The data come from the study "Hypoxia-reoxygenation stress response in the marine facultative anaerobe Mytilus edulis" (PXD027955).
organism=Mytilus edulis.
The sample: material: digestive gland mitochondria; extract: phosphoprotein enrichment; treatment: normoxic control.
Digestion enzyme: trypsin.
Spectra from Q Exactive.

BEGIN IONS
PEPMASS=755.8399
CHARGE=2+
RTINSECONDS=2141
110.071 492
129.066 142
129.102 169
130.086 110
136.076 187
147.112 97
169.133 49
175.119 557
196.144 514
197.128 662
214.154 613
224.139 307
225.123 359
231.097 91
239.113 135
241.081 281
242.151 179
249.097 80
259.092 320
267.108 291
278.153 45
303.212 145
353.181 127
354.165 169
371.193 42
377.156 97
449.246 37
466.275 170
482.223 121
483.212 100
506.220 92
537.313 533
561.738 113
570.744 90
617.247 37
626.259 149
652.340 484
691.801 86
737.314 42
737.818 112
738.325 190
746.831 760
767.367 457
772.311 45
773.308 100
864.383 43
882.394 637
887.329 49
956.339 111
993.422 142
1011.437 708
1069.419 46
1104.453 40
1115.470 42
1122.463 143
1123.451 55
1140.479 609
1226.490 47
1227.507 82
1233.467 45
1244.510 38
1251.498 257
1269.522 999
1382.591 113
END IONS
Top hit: QLEEEDDDAYKR
Posterior probability: 99%
Share of listed intensity explained: 73%; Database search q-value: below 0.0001; Protein match: RP-L5e (MEDL_49987, A0A8S3U208); Protein positions: 112-123; Neutral mass: 1509.665 Da; Residues the ladder does not order: none
What each peak is: y1 at 175.119, y2 at 303.212, y3 at 466.275, y4 at 537.313, y5 at 652.340, y6 at 767.367, y7 at 882.394, y8 at 1011.437, y8++ at 506.220, y9 at 1140.479, y9++ at 570.744, y10 at 1269.522, y11 at 1382.591, y11++ at 691.801, b2 at 242.151, b3 at 371.193, y3-NH3 at 449.246, y7-H2O at 864.383, y8-H2O at 993.422, y9-H2O at 1122.463, y9-NH3 at 1123.451, y9-H2O++ at 561.738, y10-H2O at 1251.498, y10-H2O++ at 626.259, b2-H2O at 224.139, b2-NH3 at 225.123, b3-H2O at 353.181, b3-NH3 at 354.165, b4-H2O at 482.223, b4-NH3 at 483.212, b8-H2O at 956.339, a2 at 214.154, precursor-H2O++ at 746.831, internal-EE-CO at 231.097, internal-EE-H2O at 241.081, internal-EE at 259.092, imm(Y) at 136.076